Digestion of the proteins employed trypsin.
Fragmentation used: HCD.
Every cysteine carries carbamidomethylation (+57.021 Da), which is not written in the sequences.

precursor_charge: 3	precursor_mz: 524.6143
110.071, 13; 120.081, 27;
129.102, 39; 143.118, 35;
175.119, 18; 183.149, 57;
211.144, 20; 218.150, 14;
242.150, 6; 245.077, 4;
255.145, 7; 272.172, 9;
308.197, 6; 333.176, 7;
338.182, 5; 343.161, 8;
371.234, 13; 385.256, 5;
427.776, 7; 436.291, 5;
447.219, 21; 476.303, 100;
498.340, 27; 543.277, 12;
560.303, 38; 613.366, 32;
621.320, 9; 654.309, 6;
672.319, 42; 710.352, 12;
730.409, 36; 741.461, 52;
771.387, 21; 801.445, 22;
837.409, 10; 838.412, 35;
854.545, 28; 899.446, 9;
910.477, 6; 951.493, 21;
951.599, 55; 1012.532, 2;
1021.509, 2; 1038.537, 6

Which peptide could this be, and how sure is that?
1. KEGLDEVAGIINDAK (99%)

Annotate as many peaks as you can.
129.102: y1-H2O, 218.150: y2, 242.150: int. AGI, 333.176: y3, 343.161: int. IND, 447.219: y4, 543.277: b5, 560.303: y5, 654.309: b6-H2O, 672.319: b6, 730.409: y7, 771.387: b7, 801.445: y8, 899.446: b9, 1012.532: b10

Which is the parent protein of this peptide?
Cytoskeleton-associated protein 5 (CKAP5, Q14008), residues 878 to 892.

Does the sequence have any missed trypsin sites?
The sequence shows 1: after K1.